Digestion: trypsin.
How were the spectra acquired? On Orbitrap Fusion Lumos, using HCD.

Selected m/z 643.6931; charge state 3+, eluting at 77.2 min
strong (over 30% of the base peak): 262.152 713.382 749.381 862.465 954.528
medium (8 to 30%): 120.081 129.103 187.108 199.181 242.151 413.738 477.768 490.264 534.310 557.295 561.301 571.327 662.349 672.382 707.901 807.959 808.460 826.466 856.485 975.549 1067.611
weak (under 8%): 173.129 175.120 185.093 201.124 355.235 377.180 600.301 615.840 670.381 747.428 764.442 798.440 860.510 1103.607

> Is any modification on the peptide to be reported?
No, there is none to report.

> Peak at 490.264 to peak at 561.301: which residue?
The distance between the peaks is 71.037, which fits the residue mass of alanine (A), 71.037.

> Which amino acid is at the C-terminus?
The residue is arginine (R).

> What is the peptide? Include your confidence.
GVKDEALLQLISTAIDSR [high, 99%]

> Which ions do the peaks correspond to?
ion	m/z
y1+	175.120
y2+	262.152
y3+	377.180
y4+	490.264
y5+	561.301
y6+	662.349
y7+	749.381
y8+	862.465
y9+	975.549
y10+	1103.607
b6+	600.301
b7+	713.382
b8+	826.466
b8++	413.738
b9+	954.528
b9++	477.768
b10+	1067.611
b10++	534.310
b8-H2O+	808.460
a2+	129.103
int IS-CO	173.129
int IS	201.124
int LQ	242.151
int LLQ	355.235

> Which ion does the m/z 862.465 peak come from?
At m/z 862.465: y8+, corresponding to the last 8 residues (ISTAIDSR), charge 1+.

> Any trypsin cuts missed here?
Yes, 1: after K3.